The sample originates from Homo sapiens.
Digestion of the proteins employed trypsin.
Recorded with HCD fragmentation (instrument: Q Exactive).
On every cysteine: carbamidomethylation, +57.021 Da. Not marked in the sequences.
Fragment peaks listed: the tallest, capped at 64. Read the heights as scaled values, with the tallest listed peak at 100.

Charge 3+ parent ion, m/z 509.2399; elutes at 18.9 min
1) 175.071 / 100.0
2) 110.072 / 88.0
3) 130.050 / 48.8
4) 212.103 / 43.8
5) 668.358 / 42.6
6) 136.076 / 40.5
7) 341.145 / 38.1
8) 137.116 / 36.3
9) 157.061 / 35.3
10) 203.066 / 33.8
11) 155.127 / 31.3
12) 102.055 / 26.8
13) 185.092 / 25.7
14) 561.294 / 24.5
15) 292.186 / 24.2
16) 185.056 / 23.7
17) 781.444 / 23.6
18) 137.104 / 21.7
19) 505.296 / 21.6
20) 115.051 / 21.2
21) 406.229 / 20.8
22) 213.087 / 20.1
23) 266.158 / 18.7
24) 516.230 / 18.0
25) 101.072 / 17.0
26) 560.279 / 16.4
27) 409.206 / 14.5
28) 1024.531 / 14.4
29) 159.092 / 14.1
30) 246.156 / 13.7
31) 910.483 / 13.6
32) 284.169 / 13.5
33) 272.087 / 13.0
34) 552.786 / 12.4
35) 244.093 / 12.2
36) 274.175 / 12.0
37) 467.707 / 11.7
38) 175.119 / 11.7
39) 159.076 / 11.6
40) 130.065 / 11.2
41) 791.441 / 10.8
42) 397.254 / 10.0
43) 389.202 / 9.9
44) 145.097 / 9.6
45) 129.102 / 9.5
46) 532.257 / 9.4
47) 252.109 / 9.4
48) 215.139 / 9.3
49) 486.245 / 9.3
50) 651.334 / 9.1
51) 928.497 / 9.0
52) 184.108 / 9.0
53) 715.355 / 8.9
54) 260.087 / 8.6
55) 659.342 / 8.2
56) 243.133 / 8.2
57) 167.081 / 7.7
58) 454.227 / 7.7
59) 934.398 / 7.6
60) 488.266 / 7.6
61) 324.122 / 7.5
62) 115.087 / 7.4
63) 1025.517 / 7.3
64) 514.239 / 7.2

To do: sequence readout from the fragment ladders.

The 3+ precursor ion, m/z 509.2399, has neutral mass 1524.698 Da.

Stepping through the y ions from the C-terminus, beginning from water plus a proton (19.018):
y1 155.127: +136.109 = K(+8.01)
y2 292.186: +137.059 = H
y3 406.229: +114.043 = N
y4 505.296: +99.067 = V
y5 668.358: +163.062 = Y
y6 781.444: +113.086 = L/I
y7 910.483: +129.039 = E
y8 1024.531: +114.048 = N
Difference between MH+ and the last y ion: 501.17 = an unresolved gap

That gives [501.17 Da]NELYVNHK[Label:13C(6)15N(2)]; these steps do not settle the rest. L is written for L/I.

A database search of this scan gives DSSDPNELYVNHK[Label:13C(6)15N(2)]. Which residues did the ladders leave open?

DSSDP weighs 501.171, for the gap of 501.17.
Its calculated mass is 1524.694 Da, and the precursor gives 1524.698.

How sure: 99%
Fragment matches:
mz,ion
175.07,a2
110.07,immonium H
212.10,int PN
668.36,y5
136.08,immonium Y
341.15,int PNE
137.12,y1-H2O
203.07,b2
155.13,y1
102.06,immonium E
185.09,int DP-CO
561.29,y9++
292.19,y2
185.06,b2-H2O
781.44,y6
505.30,y4
406.23,y3
213.09,int DP
1024.53,y8
910.48,y7
272.09,b3-H2O
552.79,y9-NH3++
244.09,int NE
274.18,y2-H2O
389.20,y3-NH3
252.11,int NH
215.14,int EL-CO
651.33,y5-NH3
184.11,int PN-CO
243.13,int EL
454.23,int PNEL
488.27,y4-NH3
514.24,int YVNH